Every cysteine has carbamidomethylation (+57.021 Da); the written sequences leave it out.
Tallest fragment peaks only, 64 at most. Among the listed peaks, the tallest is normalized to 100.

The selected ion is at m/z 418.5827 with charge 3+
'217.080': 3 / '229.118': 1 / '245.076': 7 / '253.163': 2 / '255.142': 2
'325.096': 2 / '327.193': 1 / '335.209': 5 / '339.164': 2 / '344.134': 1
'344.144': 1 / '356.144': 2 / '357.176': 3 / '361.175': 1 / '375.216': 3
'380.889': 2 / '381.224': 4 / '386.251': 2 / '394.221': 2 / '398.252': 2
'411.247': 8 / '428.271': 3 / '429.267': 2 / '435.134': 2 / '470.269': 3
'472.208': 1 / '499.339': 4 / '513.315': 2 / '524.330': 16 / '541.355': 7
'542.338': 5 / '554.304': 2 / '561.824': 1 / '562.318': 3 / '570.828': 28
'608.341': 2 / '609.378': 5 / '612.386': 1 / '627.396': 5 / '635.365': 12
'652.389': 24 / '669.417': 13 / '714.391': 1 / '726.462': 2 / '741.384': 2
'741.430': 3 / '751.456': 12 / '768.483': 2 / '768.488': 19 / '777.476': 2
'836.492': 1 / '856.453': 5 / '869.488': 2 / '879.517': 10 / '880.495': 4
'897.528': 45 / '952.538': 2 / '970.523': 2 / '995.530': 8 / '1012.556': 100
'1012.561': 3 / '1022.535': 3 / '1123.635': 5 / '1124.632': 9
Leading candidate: LKDEVQIRPR [99%]
Theoretical neutral mass: 1252.7252 Da
Precursor error: +0.9 ppm
Matched intensity: 72%
Backbone bonds with an ion: 7 of 9
Residues whose order the peaks leave open: R8-R10
What each peak is: 1012.556 (y_8), 897.528 (y_7), 570.828 (y_9^2+), 652.389 (y_5-NH3), 524.330 (y_4-NH3), 669.417 (y_5), 751.456 (y_6-NH3), 879.517 (y_7-H2O), 995.530 (y_8-NH3), 411.247 (y_3-NH3), 245.076 (internal DE), 541.355 (y_4), 335.209 (y_5^2+), 1123.635 (y_9-NH3), 880.495 (y_7-NH3), 428.271 (y_3), 217.080 (internal DE-CO), 357.176 (internal EVQ), 562.318 (y_9-NH3^2+), 380.889 (y_9^3+), 255.142 (y_2-NH3), 768.483 (y_6), 339.164 (internal EVQ-H2O), 398.252 (internal QIR), 229.118 (internal EV), 561.824 (y_9-H2O^2+), 344.144 (internal DEV)

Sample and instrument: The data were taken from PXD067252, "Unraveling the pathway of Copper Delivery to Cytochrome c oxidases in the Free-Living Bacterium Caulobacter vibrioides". The sample originates from Caulobacter vibrioides NA1000. The sample: strain: NA1000; material: whole cells. Proteolysis: trypsin. Instrument: timsTOF Pro.